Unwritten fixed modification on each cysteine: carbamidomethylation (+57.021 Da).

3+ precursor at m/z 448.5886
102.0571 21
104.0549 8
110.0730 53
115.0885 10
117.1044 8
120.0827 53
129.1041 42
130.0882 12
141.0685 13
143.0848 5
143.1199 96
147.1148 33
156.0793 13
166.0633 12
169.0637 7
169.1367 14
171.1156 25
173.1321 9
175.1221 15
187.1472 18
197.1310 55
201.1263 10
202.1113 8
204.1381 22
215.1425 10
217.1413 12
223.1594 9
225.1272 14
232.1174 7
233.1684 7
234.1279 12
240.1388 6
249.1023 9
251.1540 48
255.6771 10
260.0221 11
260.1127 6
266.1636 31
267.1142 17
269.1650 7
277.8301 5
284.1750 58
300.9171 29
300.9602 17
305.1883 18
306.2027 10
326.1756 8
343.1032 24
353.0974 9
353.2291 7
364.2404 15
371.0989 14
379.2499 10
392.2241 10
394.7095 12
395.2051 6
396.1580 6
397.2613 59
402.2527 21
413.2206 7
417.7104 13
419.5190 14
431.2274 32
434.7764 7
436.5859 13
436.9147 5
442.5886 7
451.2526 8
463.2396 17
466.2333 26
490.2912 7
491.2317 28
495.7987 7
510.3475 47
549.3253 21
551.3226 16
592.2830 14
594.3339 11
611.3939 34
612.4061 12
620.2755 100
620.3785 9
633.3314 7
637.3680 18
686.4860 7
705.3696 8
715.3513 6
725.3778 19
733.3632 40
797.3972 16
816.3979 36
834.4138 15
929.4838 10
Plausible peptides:
  [-17.0265]-QLEHELTIIHK | 0.99
Monoisotopic mass: 1342.7245 Da
Matched intensity: 48%
Bond coverage: 9 of 10
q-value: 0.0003
Measured neutral mass: 1342.744 Da
Labelled peaks: {"102.0571": "immonium E", "110.0730": "immonium H", "129.1041": "y1-H2O", "130.0882": "y1-NH3", "147.1148": "y1", "197.1310": "a2", "225.1272": "b2", "255.6771": "y4++", "266.1636": "y2-H2O", "284.1750": "y2", "306.2027": "y5++", "326.1756": "a3", "364.2404": "internal IIH", "379.2499": "y3-H2O", "396.1580": "internal EHE", "397.2613": "y3", "417.7104": "b7++", "442.5886": "precursor-H2O+++", "463.2396": "a4", "491.2317": "b4", "495.7987": "y8++", "510.3475": "y4", "551.3226": "y9-H2O++", "592.2830": "a5", "611.3939": "y5", "620.2755": "b5", "705.3696": "a6", "715.3513": "b6-H2O", "733.3632": "b6", "816.3979": "b7-H2O", "834.4138": "b7", "929.4838": "b8-H2O"}

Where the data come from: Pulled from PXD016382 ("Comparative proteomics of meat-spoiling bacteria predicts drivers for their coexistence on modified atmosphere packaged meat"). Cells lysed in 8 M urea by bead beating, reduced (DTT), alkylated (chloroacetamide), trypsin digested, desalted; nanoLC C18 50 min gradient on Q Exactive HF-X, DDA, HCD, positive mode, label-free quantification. Experimental condition: material: bacterial cells; medium: meat simulation medium; time: exponential growth phase. The sample was digested using trypsin. Instrument = Q Exactive HF-X; fragmentation = HCD.